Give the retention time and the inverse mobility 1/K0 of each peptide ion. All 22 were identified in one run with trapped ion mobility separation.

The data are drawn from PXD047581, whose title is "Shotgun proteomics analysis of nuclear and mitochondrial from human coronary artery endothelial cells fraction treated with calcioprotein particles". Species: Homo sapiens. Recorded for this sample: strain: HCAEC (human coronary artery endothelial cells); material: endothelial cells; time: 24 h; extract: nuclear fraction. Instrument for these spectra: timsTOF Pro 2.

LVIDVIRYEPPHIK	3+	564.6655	34.3	0.832
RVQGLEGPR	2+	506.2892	8.3	0.846
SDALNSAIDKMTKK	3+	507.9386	19.1	0.758
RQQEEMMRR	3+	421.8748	7.0	0.721
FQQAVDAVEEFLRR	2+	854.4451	42.3	1.133
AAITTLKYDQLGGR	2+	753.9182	22.1	1.041
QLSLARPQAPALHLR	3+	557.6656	25.6	0.833
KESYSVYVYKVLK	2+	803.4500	24.4	1.044
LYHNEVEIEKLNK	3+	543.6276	14.9	0.851
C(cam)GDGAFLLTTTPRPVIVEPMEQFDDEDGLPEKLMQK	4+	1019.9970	49.2	1.065
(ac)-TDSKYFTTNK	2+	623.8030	14.9	0.952
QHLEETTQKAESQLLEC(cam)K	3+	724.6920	19.4	0.971
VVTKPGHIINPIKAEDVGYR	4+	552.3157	20.6	0.889
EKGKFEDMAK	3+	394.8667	7.8	0.749
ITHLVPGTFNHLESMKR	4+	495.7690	21.7	0.804
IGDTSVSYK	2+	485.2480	11.3	0.808
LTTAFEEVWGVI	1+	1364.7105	53.0	1.539
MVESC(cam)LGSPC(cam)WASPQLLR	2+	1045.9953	41.5	1.160
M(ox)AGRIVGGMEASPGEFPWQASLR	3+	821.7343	46.4	1.041
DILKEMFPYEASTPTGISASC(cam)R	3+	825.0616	43.6	0.936
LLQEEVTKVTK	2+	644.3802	16.3	0.976
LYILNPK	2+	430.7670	24.3	0.820